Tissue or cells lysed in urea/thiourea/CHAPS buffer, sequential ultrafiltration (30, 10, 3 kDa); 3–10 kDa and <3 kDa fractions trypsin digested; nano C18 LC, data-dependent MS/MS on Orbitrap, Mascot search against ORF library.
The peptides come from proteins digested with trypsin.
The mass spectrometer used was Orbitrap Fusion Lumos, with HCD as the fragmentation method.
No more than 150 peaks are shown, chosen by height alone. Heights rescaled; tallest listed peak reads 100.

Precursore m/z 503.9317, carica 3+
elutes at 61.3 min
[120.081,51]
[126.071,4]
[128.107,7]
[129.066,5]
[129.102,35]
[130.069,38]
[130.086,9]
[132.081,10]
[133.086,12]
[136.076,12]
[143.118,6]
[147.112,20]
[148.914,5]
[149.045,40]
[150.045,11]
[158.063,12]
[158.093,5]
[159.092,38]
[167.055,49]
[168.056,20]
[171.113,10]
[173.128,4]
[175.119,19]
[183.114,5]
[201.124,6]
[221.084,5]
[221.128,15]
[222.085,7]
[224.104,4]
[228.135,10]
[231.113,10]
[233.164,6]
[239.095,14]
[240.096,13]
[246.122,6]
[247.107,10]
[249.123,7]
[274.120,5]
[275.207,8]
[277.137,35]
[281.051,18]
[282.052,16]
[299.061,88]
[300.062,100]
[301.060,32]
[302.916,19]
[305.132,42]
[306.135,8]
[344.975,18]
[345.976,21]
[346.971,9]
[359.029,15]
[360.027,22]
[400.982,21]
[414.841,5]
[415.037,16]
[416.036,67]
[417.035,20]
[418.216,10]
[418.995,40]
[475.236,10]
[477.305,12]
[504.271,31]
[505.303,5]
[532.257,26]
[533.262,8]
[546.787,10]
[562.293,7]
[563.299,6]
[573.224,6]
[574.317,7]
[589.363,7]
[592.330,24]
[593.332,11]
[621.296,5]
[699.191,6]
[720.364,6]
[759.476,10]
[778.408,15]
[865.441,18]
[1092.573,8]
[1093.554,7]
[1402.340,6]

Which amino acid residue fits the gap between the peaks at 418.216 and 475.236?
Between the peaks lies a gap of 57.020, matching glycine (G), for which the residue mass is 57.021.

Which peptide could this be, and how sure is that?
1. [+26.0157]-MFIGGLSWDTTKK [highly likely]

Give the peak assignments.
120.081 immonium F; 129.102 y1-H2O; 130.069 a1; 130.086 y1-NH3; 147.112 y1; 158.063 b1; 159.092 immonium W; 228.135 int. IGG; 275.207 y2; 277.137 a2; 305.132 b2; 306.135 b2 iso1; 418.216 b3; 475.236 b4; 477.305 y4; 532.257 b5; 533.262 b5 iso1; 546.787 y10++; 574.317 y5-H2O; 592.330 y5; 593.332 y5 iso1; 778.408 y6; 865.441 y7; 1092.573 y10

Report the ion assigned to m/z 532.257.
It is b5 at m/z 532.257: the first 5 residues (MFIGG), charge 1+.